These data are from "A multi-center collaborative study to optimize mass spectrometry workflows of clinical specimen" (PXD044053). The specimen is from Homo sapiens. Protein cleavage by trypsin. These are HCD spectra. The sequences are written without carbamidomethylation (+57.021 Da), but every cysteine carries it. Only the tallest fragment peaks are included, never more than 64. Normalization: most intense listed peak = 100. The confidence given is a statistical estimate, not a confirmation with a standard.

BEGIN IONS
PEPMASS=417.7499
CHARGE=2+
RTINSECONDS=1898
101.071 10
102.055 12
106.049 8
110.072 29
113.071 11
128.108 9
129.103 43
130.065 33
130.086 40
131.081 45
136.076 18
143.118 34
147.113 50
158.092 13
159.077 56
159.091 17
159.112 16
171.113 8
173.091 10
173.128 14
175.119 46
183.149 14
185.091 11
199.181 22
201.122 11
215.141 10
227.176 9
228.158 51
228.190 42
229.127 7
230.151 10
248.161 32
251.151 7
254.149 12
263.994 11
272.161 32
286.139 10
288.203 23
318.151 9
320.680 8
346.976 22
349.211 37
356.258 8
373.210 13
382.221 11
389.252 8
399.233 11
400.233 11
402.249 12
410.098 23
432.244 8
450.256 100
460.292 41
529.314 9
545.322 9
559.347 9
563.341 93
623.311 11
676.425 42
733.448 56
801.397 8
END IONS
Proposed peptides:
  TGLITTTK 99%
Modified residues: none
Formula: C36H67N9O13
Matched intensity: 53%
Bond coverage: 7 of 7
Source protein: Protocadherin Fat 2 (FAT2, Q9NYQ8)
Residues: 412-419
Protein's organism: Homo sapiens
Observed mass: 833.485 Da
Order not fixed by the main ion series: none
Labelled peaks: 147.11 [y1] | 248.16 [y2] | 349.21 [y3] | 450.26 [y4] | 563.34 [y5] | 676.43 [y6] | 733.45 [y7] | 159.08 [b2] | 272.16 [b3] | 129.10 [y1-H2O] | 130.09 [y1-NH3] | 230.15 [y2-H2O] | 432.24 [y4-H2O] | 254.15 [b3-H2O] | 131.08 [a2] | 143.12 [internal GL-CO] | 171.11 [internal GL] | 199.18 [internal LI-CO] | 215.14 [internal IT] | 227.18 [internal LI]